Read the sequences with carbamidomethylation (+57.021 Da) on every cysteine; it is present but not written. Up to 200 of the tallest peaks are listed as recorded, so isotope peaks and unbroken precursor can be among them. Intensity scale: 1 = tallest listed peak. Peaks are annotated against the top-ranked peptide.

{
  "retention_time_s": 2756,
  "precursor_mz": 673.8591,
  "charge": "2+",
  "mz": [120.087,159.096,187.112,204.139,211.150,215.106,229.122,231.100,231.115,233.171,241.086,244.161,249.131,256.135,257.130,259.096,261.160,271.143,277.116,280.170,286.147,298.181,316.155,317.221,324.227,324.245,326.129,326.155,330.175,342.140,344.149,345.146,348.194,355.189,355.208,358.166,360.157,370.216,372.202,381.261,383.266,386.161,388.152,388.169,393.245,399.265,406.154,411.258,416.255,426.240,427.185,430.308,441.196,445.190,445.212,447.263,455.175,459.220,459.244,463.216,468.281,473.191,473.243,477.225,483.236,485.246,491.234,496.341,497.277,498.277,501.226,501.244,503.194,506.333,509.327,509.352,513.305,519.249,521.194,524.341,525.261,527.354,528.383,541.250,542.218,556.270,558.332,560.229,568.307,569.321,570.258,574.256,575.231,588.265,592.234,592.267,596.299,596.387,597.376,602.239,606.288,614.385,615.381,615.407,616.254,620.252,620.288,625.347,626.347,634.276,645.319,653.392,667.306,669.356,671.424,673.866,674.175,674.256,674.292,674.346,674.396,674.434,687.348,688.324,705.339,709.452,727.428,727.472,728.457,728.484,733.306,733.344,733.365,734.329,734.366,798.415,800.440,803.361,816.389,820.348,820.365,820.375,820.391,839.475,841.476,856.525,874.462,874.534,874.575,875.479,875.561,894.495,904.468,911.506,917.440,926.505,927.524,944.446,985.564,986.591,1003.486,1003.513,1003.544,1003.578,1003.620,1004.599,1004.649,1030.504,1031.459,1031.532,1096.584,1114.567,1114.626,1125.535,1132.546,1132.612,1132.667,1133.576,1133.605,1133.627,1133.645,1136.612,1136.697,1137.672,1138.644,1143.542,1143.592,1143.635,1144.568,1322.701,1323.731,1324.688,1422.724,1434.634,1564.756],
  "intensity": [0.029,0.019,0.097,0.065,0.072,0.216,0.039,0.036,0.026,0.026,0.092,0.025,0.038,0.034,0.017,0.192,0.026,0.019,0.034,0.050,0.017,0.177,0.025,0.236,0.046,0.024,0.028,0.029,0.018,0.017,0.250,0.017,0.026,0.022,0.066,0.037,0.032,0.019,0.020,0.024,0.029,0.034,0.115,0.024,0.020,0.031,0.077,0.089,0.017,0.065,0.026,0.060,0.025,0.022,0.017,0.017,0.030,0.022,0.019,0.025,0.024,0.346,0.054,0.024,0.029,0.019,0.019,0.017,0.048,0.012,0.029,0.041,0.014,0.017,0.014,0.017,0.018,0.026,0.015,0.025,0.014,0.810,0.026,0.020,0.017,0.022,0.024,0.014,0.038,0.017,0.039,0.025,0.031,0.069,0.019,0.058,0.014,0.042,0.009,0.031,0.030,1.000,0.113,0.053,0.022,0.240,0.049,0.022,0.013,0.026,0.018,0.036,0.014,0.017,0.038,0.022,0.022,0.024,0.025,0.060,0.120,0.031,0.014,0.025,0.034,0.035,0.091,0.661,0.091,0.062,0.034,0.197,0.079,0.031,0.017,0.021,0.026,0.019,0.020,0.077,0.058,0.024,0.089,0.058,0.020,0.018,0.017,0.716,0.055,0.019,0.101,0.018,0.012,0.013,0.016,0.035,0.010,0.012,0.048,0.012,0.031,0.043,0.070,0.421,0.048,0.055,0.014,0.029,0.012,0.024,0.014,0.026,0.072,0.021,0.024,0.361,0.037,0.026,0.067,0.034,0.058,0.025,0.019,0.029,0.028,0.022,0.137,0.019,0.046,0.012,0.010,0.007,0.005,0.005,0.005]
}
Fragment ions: 317.221 y(3) | 430.308 y(4) | 527.354 y(5) | 614.385 y(6) | 727.472 y(7) | 874.534 y(8) | 1003.578 y(9) | 1132.612 y(10) | 215.106 b(2) | 344.149 b(3) | 473.191 b(4) | 620.252 b(5) | 733.344 b(6) | 820.365 b(7) | 917.440 b(8) | 1030.504 b(9) | 1143.592 b(10) | 596.387 y(6)-H2O | 709.452 y(7)-H2O | 856.525 y(8)-H2O | 985.564 y(9)-H2O | 1114.626 y(10)-H2O | 326.129 b(3)-H2O | 455.175 b(4)-H2O | 602.239 b(5)-H2O | 316.155 a(3) | 445.190 a(4) | 705.339 a(6) | 673.866 parent 2+ | 261.160 internal-FL | 277.116 internal-EF | 324.227 internal-PLL | 348.194 internal-FLS | 411.258 internal-LSPL | 1133.605 y(10) isotope
Best match: DVEEFLSPLLGK
Estimated probability: 0.99
Next best: none found
Calculated mass: 1345.7129 Da
Matched intensity: 54%
Backbone bonds with an ion: 9 of 11
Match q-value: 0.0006
Protein: Large ribosomal subunit protein mL49 (Mrpl49, Q9CQ40)
Neutral mass: 1345.704 Da

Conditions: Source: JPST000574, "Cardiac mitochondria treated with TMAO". This one is from Mus musculus. Recorded for this sample: run type: fraction series; material: cardiac mitochondria; extract: SDS-PAGE in-gel tryptic digest. The digestion used trypsin. The instrument in this experiment was TripleTOF 5600.